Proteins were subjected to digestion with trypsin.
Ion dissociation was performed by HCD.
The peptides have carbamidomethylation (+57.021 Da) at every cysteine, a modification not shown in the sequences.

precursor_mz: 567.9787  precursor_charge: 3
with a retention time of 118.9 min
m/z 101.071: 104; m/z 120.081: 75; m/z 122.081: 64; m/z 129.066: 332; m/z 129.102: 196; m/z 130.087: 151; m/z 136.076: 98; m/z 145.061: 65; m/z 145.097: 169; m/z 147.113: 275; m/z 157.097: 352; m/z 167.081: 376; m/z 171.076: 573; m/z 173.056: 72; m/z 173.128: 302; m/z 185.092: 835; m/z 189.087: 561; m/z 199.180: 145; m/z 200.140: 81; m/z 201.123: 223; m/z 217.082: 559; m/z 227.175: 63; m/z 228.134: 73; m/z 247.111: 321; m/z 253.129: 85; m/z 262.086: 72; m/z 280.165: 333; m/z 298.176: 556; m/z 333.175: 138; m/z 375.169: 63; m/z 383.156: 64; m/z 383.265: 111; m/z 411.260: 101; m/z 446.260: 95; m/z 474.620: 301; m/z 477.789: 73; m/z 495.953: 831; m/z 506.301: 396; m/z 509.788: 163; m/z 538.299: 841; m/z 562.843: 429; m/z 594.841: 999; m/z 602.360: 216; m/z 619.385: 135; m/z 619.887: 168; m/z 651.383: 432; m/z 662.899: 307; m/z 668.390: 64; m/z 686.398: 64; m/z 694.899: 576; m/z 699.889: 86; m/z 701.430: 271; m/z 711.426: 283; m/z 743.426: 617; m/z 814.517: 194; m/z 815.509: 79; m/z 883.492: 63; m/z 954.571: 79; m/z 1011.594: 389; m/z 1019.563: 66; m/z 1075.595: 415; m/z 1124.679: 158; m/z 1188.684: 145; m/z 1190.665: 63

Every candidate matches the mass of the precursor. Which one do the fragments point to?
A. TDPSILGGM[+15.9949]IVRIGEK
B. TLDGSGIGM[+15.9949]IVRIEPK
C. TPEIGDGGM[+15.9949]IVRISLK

A, peptide TDPSILGGM[+15.9949]IVRIGEK. In terms of matched b and y ions, the counts are 15 for A, 1 for B and 1 for C.

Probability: 99%
Ions assigned: 129.102 (y1-H2O); 130.087 (y1-NH3); 147.113 (y1); 157.097 (int. PS-CO); 167.081 (int. PS-H2O); 173.128 (int. SI-CO); 185.092 (int. PS); 189.087 (a2); 199.180 (int. IL-CO); 201.123 (int. SI); 217.082 (b2); 227.175 (int. IL); 228.134 (int. LGG); 262.086 (int. GGM[+15.9949]); 280.165 (int. PSI-H2O); 298.176 (int. PSI); 333.175 (y3); 375.169 (int. LGGM[+15.9949]); 383.156 (b4-H2O); 411.260 (int. PSIL); 446.260 (y4); 477.789 (y9-CH4SO^2); 495.953 (y14^3); 506.301 (y10-CH4SO^2); 509.788 (y9^2); 538.299 (y10^2); 562.843 (y11-CH4SO^2); 594.841 (y11^2); 602.360 (y5); 619.385 (y12-CH4SO^2); 619.887 (y12-CH4SO^2 M+1); 651.383 (y12^2); 662.899 (y13-CH4SO^2); 694.899 (y13^2); 701.430 (y6); 711.426 (y14-CH4SO^2); 743.426 (y14^2); 814.517 (y7); 954.571 (y9-CH4SO); 1011.594 (y10-CH4SO); 1075.595 (y10); 1124.679 (y11-CH4SO); 1188.684 (y11)